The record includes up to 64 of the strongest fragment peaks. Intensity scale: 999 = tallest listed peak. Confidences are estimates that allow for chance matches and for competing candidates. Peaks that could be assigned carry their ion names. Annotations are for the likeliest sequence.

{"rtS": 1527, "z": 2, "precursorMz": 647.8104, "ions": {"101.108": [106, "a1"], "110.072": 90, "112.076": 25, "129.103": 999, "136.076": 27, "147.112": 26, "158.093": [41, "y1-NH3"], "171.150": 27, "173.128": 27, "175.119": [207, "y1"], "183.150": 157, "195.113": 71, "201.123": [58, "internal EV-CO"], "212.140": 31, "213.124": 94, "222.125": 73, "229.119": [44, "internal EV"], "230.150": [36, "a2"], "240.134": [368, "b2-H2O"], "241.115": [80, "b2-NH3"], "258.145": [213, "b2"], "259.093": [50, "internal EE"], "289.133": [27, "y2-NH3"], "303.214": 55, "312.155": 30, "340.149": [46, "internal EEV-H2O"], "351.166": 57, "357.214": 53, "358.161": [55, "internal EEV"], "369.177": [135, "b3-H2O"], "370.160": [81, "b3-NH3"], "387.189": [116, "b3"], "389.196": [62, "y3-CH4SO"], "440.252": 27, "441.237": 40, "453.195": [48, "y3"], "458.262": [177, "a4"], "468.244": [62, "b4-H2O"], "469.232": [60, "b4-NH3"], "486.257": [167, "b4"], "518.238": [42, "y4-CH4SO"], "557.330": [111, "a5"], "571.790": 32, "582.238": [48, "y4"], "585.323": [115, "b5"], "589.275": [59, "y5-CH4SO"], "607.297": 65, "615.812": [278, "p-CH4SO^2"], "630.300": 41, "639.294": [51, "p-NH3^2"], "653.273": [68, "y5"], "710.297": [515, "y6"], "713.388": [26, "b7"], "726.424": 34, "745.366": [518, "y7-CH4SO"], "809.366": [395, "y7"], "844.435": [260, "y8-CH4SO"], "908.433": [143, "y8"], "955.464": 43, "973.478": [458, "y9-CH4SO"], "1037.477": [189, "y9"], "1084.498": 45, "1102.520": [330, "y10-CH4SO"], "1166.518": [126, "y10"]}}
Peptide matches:
1. KEEVVGAEM(+15.99)MR: 0.80
2. KEEVVGAEMM(+15.99)R: 0.15
Measured neutral mass: 1293.606 Da

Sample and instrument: Proteolytic enzyme: trypsin. How were the spectra acquired? On Q Exactive HF, using HCD.